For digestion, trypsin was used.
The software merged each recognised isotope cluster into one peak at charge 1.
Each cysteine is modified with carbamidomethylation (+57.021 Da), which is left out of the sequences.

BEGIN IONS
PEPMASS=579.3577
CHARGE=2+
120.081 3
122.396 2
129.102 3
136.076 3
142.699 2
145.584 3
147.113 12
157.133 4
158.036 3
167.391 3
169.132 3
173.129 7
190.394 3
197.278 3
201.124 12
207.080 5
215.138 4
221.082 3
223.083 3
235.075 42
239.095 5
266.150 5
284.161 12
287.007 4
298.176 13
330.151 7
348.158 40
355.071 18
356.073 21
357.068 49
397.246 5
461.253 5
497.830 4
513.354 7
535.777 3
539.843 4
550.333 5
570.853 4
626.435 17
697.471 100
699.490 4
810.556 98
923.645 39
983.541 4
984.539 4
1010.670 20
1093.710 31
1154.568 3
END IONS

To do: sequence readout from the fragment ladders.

The precursor sits at m/z 579.3577 with charge 2+, so the neutral mass is 1156.701 Da.

Reading from the C-terminal end, the y series starts at water plus a proton (19.018):
y1 147.113: +128.095 = K
y? 513.354: +366.241 = an unassigned stretch
y? 626.435: +113.081 = L/I
y? 697.471: +71.036 = A
y? 810.556: +113.085 = L/I
y? 923.645: +113.089 = L/I
y? 1010.670: +87.025 = S
Between the last y ion and the whole peptide (MH+): 147.04 = M(+15.99)

Series: b; read from: N-terminus; start: a proton (1.007):
b2 235.075: +234.068 = perhaps M(+15.99) + S (order unknown)
b3 348.158: +113.083 = L/I

Putting the steps together: M[Oxidation]SLLAL<366.241>K. This is not a full sequence. Leu and Ile weigh the same, so both are written L.

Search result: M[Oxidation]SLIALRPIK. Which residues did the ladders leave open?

- RPI: calculated 366.238, observed 366.241
The peptide's calculated mass is 1156.700 Da.

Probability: 0.99
Assigned peaks: 129.102 = y1-H2O; 147.113 = y1; 173.129 = int SL-CO; 201.124 = int SL; 207.080 = a2; 235.075 = b2; 284.161 = b3-CH4SO; 330.151 = b3-H2O; 348.158 = b3; 397.246 = b4-CH4SO; 513.354 = y4; 626.435 = y5; 697.471 = y6; 810.556 = y7; 923.645 = y8; 1010.670 = y9